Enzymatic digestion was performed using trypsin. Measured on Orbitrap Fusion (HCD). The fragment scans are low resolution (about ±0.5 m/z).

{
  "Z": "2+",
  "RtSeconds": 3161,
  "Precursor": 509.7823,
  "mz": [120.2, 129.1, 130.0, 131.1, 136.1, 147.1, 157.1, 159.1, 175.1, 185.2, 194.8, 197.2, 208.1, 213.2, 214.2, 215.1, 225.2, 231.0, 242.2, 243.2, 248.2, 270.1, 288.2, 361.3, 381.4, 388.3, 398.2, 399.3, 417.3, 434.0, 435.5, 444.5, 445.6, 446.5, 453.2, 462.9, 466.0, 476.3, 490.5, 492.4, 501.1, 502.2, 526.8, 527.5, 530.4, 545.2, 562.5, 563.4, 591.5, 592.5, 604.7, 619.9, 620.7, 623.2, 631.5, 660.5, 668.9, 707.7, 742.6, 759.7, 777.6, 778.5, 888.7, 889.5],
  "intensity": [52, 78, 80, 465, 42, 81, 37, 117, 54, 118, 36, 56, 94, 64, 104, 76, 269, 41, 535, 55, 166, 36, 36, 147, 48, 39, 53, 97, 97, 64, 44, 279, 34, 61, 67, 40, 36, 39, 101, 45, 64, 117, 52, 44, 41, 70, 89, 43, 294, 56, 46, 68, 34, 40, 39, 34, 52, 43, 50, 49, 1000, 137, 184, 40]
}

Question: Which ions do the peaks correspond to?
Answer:
- y1-NH3+, 130.0
- y1+, 147.1
- immonium W, 159.1
- a2+, 214.2
- b2-NH3+, 225.2
- b2+, 242.2
- y2+, 248.2
- y3+, 361.3
- y7-H2O++, 444.5
- y4+, 490.5
- y5+, 591.5
- y5+ M+1, 592.5
- y6+, 777.6
- y6+ M+1, 778.5

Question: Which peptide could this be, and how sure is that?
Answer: LQWTEITK
How sure: near certain, 99%